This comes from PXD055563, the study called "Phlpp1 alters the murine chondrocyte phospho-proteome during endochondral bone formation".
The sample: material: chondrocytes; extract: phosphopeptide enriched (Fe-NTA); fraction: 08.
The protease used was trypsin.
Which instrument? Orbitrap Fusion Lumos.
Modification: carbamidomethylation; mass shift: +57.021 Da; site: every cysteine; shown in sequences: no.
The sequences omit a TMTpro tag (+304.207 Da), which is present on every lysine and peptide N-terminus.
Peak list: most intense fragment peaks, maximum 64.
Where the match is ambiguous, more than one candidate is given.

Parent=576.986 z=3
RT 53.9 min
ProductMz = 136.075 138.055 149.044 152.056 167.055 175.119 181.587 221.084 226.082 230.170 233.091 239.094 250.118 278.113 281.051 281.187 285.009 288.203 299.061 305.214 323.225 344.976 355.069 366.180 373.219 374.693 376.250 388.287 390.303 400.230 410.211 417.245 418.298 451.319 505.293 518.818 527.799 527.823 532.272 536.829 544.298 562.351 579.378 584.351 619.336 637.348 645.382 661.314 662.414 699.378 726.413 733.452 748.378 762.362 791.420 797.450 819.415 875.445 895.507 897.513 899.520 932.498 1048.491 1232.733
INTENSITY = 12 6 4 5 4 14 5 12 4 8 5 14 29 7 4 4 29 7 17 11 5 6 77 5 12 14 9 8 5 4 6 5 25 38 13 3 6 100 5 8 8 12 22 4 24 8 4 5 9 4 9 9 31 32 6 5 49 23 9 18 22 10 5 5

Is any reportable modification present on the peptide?
Yes, modified as follows: oxidation on M8.

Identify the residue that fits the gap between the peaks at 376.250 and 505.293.
Peak-to-peak difference 129.043; matches glutamate (E), residue mass 129.043.

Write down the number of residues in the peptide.
The peptide is 10 residues long.

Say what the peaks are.
tag ion	305.21
b1	376.25
y1	451.32
b2	505.29
y2-NH3	562.35
y2	579.38
b3	619.34
y3-CH4SO	662.41
y3	726.41
y4-CH4SO	733.45
b4	748.38
a5	791.42
y4	797.45
b5	819.42
b6	932.50

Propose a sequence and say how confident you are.
AENEALAM[Oxidation]QK 0.99

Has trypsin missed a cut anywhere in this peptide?
No site was missed.